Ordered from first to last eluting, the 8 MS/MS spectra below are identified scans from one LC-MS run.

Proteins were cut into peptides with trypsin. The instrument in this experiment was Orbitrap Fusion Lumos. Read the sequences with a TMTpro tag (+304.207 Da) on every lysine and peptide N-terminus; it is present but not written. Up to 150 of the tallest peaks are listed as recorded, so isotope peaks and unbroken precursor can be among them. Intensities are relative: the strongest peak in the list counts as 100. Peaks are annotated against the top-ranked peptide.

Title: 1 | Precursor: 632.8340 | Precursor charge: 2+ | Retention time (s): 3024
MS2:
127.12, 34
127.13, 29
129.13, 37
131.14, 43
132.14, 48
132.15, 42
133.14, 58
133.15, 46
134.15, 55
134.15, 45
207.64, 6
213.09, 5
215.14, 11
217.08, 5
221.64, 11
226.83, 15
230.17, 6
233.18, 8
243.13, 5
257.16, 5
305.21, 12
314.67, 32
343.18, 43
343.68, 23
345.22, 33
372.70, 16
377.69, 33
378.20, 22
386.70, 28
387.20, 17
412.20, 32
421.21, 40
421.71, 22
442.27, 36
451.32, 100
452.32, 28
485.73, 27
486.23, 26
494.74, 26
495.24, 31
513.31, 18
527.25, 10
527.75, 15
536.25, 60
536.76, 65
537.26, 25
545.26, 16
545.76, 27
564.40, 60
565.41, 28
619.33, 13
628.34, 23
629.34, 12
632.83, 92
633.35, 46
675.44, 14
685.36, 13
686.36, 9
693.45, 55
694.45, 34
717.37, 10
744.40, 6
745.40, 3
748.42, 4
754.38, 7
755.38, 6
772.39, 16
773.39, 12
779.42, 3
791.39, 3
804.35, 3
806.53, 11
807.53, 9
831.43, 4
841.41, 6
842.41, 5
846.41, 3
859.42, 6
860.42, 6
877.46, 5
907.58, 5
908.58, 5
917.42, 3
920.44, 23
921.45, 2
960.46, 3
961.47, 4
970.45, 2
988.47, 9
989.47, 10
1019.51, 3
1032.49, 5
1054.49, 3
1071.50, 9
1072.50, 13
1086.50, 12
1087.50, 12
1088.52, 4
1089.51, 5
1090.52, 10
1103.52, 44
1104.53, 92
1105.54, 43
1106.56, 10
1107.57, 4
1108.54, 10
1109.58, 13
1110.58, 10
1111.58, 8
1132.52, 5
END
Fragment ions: 345.22 y_3 +VAR, 717.37 y_6 +AWD, 846.41 y_7 +E, 619.33 b_3 +NEA, 920.44 b_5 +WD, 1019.51 b_6 +V, 632.83 parent 2+, 305.21 intact tag, 127.12 reporter ion, 127.13 reporter ion, 129.13 reporter ion, 131.14 reporter ion, 132.14 reporter ion, 132.15 reporter ion, 133.14 reporter ion, 133.15 reporter ion, 134.15 reporter ion, 134.15 reporter ion
Interpretation: NEAWDVAR
Est. probability: 0.90
Mass error: +0.2 ppm | Cleavages seen: 5 of 7
Probable second peptide in the scan: HADGSSETIELK/3 at m/z 632.35, with 451.32 y_1, 513.31 b_2, 564.40 y_2, 628.34 b_3, 685.36 b_4, 693.45 y_3, 772.39 b_5, 806.53 y_4, 859.42 b_6, 907.58 y_5, 988.47 b_7, 1089.51 b_8

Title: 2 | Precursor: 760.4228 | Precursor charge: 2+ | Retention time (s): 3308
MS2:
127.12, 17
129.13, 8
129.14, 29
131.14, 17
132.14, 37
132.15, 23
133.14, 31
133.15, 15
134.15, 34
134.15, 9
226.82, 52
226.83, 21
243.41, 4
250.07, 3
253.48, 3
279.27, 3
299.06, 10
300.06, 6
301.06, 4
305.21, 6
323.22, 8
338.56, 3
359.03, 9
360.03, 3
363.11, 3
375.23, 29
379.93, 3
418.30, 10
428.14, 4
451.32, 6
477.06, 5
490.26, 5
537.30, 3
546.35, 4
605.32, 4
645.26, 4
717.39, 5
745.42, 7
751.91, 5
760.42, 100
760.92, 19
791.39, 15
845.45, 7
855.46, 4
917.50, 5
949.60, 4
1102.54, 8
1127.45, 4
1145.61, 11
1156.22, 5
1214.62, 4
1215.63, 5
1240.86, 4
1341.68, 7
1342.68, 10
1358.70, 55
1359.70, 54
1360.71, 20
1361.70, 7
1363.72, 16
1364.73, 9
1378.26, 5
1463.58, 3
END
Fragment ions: 375.23 y_3 +SLR, 490.26 y_4 +D, 717.39 y_6 +NI, 845.45 y_7 +Q, 1102.54 y_9 +QE, 418.30 b_1 +L, 546.35 b_2 +Q, 917.50 b_5 +EQN, 1145.61 b_7 +ID, 1214.62 b_8-H2O, 1215.63 b_8-NH3, 751.91 parent-NH3 2+, 760.42 parent 2+, 305.21 intact tag, 127.12 reporter ion, 129.13 reporter ion, 129.14 reporter ion, 131.14 reporter ion, 132.14 reporter ion, 132.15 reporter ion, 133.14 reporter ion, 133.15 reporter ion, 134.15 reporter ion, 134.15 reporter ion, 760.92 parent 2+ isotope
Interpretation: LQEQNIDSLR
Est. probability: 0.99
Mass error: -1.1 ppm | Cleavages seen: 7 of 9

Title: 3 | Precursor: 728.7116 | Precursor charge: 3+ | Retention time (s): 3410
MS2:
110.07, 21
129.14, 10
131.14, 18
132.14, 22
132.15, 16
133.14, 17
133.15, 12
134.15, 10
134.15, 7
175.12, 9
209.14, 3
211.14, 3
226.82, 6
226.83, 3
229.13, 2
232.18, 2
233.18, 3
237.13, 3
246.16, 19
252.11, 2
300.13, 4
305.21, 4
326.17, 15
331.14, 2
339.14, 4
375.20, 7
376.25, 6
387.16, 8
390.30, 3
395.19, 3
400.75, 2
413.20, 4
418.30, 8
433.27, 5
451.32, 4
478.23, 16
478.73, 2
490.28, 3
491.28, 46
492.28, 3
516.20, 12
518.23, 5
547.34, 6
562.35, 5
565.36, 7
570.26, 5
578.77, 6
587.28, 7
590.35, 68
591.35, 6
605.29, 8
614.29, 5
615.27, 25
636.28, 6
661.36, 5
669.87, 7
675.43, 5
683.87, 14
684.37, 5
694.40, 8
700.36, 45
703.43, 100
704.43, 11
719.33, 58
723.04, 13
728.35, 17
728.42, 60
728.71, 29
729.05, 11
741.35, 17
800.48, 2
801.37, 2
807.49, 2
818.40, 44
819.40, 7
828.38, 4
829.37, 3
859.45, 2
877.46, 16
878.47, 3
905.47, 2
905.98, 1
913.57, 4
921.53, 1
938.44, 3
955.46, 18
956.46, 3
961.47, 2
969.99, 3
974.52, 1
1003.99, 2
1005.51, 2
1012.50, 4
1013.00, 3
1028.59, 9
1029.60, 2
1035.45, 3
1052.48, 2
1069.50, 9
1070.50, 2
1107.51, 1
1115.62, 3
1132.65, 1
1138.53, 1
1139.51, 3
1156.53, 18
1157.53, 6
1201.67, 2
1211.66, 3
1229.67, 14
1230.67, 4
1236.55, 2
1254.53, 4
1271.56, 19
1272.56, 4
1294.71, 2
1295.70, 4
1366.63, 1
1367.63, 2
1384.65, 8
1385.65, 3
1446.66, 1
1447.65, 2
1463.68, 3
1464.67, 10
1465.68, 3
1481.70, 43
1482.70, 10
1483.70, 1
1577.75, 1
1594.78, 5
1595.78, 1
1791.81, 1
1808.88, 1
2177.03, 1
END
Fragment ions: 175.12 y_1 +R, 246.16 y_2 +A, 375.20 y_3 +E, 605.29 y_5 +TE, 719.33 y_6 +N, 818.40 y_7 +V, 955.46 y_8 +H, 478.23 y_8 2+, 1069.50 y_9 +N, 1156.53 y_10 +S, 578.77 y_10 2+, 1271.56 y_11 +D, 636.28 y_11 2+, 1384.65 y_12 +L, 1481.70 y_13 +P, 741.35 y_13 2+, 1594.78 y_14 +L, 1808.88 y_16 +DV, 376.25 b_1 +A, 491.28 b_2 +D, 590.35 b_3 +V, 703.43 b_4 +L, 800.48 b_5 +P, 913.57 b_6 +L, 1028.59 b_7 +D, 1115.62 b_8 +S, 1229.67 b_9 +N, 683.87 b_10 2+ +H, 905.47 b_14 2+, 969.99 b_15 2+ +E, 1005.51 b_16 2+ +A, 229.13 y_2-NH3, 587.28 y_5-H2O, 801.37 y_7-NH3, 938.44 y_8-NH3, 1052.48 y_9-NH3, 1138.53 y_10-H2O, 1139.51 y_10-NH3, 570.26 y_10-NH3 2+, 1254.53 y_11-NH3, 1366.63 y_12-H2O, 1367.63 y_12-NH3, 1463.68 y_13-H2O, 1464.67 y_13-NH3, 1577.75 y_14-NH3, 1211.66 b_9-H2O, 961.47 b_15-NH3 2+, 562.35 a_3, 675.43 a_4, 1201.67 a_9, 723.04 parent-NH3 3+, 728.71 parent 3+, 209.14 internal HV-CO, 211.14 internal LP, 237.13 internal HV, 252.11 internal NH, 326.17 internal PLD, 339.14 internal SNH, 413.20 internal PLDS, 110.07 H immonium, 305.21 intact tag, 129.14 reporter ion, 131.14 reporter ion, 132.14 reporter ion, 132.15 reporter ion, 133.14 reporter ion, 133.15 reporter ion, 134.15 reporter ion, 134.15 reporter ion, 478.73 y_8 2+ isotope, 492.28 b_2 isotope, 591.35 b_3 isotope, 684.37 b_10 2+ isotope, 704.43 b_4 isotope, 729.05 parent 3+ isotope, 819.40 y_7 isotope, 905.98 b_14 2+ isotope, 956.46 y_8 isotope, 1029.60 b_7 isotope, 1070.50 y_9 isotope, 1157.53 y_10 isotope, 1230.67 b_9 isotope, 1272.56 y_11 isotope, 1385.65 y_12 isotope, 1465.68 y_13-NH3 isotope, 1482.70 y_13 isotope, 1483.70 y_13 2nd isotope, 1595.78 y_14 isotope
Interpretation: ADVLPLDSNHVNTEEAR
Est. probability: 0.99
Mass error: -0.6 ppm | Cleavages seen: 15 of 16

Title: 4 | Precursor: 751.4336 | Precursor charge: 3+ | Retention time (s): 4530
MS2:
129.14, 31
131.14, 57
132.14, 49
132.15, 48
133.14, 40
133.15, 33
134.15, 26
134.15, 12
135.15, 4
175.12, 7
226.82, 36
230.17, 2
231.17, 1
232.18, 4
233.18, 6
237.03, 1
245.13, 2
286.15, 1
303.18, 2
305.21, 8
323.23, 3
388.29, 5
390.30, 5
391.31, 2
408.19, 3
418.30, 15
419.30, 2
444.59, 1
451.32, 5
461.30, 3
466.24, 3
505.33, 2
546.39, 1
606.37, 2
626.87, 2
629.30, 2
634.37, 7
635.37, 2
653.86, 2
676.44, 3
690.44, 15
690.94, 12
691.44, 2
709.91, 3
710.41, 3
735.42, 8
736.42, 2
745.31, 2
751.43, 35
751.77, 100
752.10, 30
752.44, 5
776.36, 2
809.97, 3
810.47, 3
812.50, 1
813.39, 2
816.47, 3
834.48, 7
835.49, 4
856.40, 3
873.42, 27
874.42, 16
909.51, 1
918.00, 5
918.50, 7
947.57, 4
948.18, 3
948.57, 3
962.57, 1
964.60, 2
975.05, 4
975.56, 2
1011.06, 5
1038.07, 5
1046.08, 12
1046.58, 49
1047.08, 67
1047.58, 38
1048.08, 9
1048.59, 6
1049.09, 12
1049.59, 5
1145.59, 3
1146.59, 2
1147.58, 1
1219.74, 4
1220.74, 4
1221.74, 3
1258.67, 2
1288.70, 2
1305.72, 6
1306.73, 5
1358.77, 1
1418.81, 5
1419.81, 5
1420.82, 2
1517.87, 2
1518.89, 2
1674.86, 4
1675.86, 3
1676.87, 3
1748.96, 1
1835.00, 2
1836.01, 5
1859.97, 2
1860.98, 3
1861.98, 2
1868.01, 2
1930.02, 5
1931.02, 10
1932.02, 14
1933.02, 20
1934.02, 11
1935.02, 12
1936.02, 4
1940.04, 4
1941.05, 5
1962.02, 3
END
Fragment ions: 175.12 y_1 +R, 303.18 y_2 +Q, 466.24 y_3 +Y, 629.30 y_4 +Y, 873.42 y_6 +PF, 1305.72 y_7 +K, 1418.81 y_8 +I, 709.91 y_8 2+, 1517.87 y_9 +V, 809.97 y_10 2+ +T, 1835.00 y_12 +SE, 918.00 y_12 2+, 418.30 b_1 +L, 505.33 b_2 +S, 634.37 b_3 +E, 735.42 b_4 +T, 834.48 b_5 +V, 947.57 b_6 +I, 690.44 b_7 2+ +K, 812.50 b_9 2+ +PF, 286.15 y_2-NH3, 856.40 y_6-NH3, 1288.70 y_7-NH3, 816.47 b_5-H2O, 390.30 a_1, 606.37 a_3, 751.43 parent 3+, 408.19 internal PFY, 305.21 intact tag, 129.14 reporter ion, 131.14 reporter ion, 132.14 reporter ion, 132.15 reporter ion, 133.14 reporter ion, 133.15 reporter ion, 134.15 reporter ion, 134.15 reporter ion, 135.15 reporter ion, 391.31 a_1 isotope, 419.30 b_1 isotope, 635.37 b_3 isotope, 690.94 b_7 2+ isotope, 691.44 b_7 2+ 2nd isotope, 710.41 y_8 2+ isotope, 736.42 b_4 isotope, 810.47 y_10 2+ isotope, 835.49 b_5 isotope, 874.42 y_6 isotope, 918.50 y_12 2+ isotope, 948.57 b_6 isotope, 1306.73 y_7 isotope, 1419.81 y_8 isotope, 1420.82 y_8 2nd isotope, 1836.01 y_12 isotope
Interpretation: LSETVIKPFYYQR
Est. probability: 0.99
Mass error: -3.2 ppm | Cleavages seen: 11 of 12

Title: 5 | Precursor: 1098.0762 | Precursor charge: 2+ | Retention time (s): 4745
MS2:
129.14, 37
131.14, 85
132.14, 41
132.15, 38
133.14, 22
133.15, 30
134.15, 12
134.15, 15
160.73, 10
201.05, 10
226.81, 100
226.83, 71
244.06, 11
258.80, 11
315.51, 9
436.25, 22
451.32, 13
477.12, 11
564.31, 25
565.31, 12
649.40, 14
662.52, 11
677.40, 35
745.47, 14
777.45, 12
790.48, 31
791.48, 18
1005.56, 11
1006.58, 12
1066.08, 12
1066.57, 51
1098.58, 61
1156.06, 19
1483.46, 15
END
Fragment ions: 451.32 y_1 +K, 436.25 b_1 +M, 564.31 b_2 +Q, 677.40 b_3 +L, 790.48 b_4 +I, 1005.56 b_7 +GGT, 649.40 a_3, 1066.08 parent-CH4SO 2+, 129.14 reporter ion, 131.14 reporter ion, 132.14 reporter ion, 132.15 reporter ion, 133.14 reporter ion, 133.15 reporter ion, 134.15 reporter ion, 134.15 reporter ion, 565.31 b_2 isotope, 791.48 b_4 isotope
Interpretation: MQLIGGTWYGGEM(+15.99)K
Est. probability: 0.90
Mass error: -1.5 ppm | Cleavages seen: 6 of 13

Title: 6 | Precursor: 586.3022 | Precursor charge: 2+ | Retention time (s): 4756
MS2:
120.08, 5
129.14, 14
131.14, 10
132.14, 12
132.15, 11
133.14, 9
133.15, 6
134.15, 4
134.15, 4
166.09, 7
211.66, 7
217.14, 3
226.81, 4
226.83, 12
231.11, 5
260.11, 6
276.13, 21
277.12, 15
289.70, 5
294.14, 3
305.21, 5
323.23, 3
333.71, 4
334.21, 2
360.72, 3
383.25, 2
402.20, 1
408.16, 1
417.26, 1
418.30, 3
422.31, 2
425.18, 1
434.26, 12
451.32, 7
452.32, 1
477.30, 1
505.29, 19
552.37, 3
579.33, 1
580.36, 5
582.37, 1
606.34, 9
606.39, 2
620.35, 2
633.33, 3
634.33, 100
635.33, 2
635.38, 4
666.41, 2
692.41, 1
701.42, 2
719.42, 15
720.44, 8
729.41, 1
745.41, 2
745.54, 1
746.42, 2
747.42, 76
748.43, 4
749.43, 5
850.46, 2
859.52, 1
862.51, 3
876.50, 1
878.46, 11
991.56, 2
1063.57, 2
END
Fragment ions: 166.09 y_1 +F, 294.14 y_2 +Q, 425.18 y_3 +M, 434.26 b_1 +E, 505.29 b_2 +A, 634.33 b_3 +E, 747.42 b_4 +L, 878.46 b_5 +M, 276.13 y_2-H2O, 277.12 y_2-NH3, 408.16 y_3-NH3, 729.41 b_4-H2O, 477.30 a_2, 606.34 a_3, 719.42 a_4, 850.46 a_5, 260.11 internal MQ, 120.08 F immonium, 305.21 intact tag, 129.14 reporter ion, 131.14 reporter ion, 132.14 reporter ion, 132.15 reporter ion, 133.14 reporter ion, 133.15 reporter ion, 134.15 reporter ion, 134.15 reporter ion, 635.33 b_3 isotope
Interpretation: EAELMQF
Est. probability: 0.99
Mass error: -1.5 ppm | Cleavages seen: 6 of 6

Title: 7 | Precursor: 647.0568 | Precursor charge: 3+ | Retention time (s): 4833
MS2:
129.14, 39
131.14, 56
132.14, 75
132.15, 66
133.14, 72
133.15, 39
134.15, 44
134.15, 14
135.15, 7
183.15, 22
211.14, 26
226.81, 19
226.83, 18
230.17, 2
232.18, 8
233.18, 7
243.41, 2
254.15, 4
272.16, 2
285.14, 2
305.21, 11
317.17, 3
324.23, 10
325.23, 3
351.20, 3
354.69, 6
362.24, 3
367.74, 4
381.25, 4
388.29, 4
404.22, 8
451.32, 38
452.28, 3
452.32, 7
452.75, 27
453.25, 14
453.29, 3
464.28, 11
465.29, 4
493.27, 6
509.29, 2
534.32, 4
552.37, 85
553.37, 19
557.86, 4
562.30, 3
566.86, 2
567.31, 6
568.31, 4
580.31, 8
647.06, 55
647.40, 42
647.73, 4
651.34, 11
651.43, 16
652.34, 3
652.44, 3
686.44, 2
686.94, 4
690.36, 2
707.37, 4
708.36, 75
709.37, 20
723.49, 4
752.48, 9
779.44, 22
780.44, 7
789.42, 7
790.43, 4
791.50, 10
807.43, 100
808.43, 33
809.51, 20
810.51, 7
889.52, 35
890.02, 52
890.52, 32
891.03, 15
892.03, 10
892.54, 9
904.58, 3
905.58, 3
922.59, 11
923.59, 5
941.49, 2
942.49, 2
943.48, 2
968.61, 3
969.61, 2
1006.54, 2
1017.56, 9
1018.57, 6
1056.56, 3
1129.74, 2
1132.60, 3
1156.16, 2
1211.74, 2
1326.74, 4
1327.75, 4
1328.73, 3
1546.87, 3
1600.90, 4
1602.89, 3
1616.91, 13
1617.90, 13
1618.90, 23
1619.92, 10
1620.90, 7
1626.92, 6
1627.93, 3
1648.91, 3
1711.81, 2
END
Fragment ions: 451.32 y_1 +K, 552.37 y_2 +T, 651.43 y_3 +V, 752.48 y_4 +T, 922.59 y_6 +LG, 566.86 y_8 2+ +PI, 362.24 b_1 +G, 493.27 b_2 +M, 580.31 b_3 +S, 651.34 b_4 +A, 708.36 b_5 +G, 807.43 b_6 +V, 1017.56 b_8 +PI, 367.74 y_4-H2O 2+, 791.50 y_5-H2O, 904.58 y_6-H2O, 557.86 y_8-H2O 2+, 562.30 b_3-H2O, 690.36 b_5-H2O, 789.42 b_6-H2O, 779.44 a_6, 183.15 internal PI-CO, 211.14 internal PI, 254.15 internal GVP, 272.16 internal LGT, 324.23 internal PIL, 381.25 internal PILG, 305.21 intact tag, 129.14 reporter ion, 131.14 reporter ion, 132.14 reporter ion, 132.15 reporter ion, 133.14 reporter ion, 133.15 reporter ion, 134.15 reporter ion, 134.15 reporter ion, 135.15 reporter ion, 452.32 y_1 isotope, 553.37 y_2 isotope, 652.34 b_4 isotope, 652.44 y_3 isotope, 709.37 b_5 isotope, 780.44 a_6 isotope, 790.43 b_6-H2O isotope, 808.43 b_6 isotope, 905.58 y_6-H2O isotope, 923.59 y_6 isotope, 1018.57 b_8 isotope
Interpretation: GMSAGVPILGTVTK
Est. probability: 0.99
Mass error: +0.9 ppm | Cleavages seen: 11 of 13

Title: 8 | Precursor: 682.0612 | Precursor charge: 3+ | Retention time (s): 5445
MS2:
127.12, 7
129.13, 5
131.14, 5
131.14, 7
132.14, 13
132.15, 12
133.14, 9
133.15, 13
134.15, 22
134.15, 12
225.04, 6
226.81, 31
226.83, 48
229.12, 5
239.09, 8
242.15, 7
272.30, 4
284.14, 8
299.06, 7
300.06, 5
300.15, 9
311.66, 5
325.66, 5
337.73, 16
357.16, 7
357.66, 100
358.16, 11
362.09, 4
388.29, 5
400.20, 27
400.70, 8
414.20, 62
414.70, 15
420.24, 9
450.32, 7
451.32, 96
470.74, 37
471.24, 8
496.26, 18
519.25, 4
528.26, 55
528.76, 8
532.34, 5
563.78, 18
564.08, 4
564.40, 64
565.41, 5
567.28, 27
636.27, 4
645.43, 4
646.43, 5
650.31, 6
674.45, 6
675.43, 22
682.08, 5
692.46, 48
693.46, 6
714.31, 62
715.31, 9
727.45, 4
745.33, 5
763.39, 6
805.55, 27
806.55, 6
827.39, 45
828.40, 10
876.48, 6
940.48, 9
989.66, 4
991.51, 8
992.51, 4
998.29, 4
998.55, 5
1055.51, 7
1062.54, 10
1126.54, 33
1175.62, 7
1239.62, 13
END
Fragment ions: 451.32 y_1 +K, 564.40 y_2 +L, 692.46 y_3 +Q, 805.55 y_4 +I, 989.66 y_6 +AL, 420.24 b_1 +D, 567.28 b_2 +M(+15.99), 714.31 b_3 +M(+15.99), 827.39 b_4 +L, 940.48 b_5 +L, 1055.51 b_6 +D, 1126.54 b_7 +A, 1239.62 b_8 +L, 674.45 y_3-H2O, 675.43 y_3-NH3, 650.31 b_3-CH4SO, 763.39 b_4-CH4SO, 876.48 b_5-CH4SO, 991.51 b_6-CH4SO, 1062.54 b_7-CH4SO, 1175.62 b_8-CH4SO, 229.12 internal LD, 242.15 internal IQ, 300.15 internal LDA, 127.12 reporter ion, 129.13 reporter ion, 131.14 reporter ion, 131.14 reporter ion, 132.14 reporter ion, 132.15 reporter ion, 133.14 reporter ion, 133.15 reporter ion, 134.15 reporter ion, 134.15 reporter ion, 565.41 y_2 isotope, 693.46 y_3 isotope, 715.31 b_3 isotope, 806.55 y_4 isotope, 828.40 b_4 isotope, 992.51 b_6-CH4SO isotope
Interpretation: DM(+15.99)M(+15.99)LLDALIQLK
Est. probability: 0.99
Mass error: +0.6 ppm | Cleavages seen: 11 of 11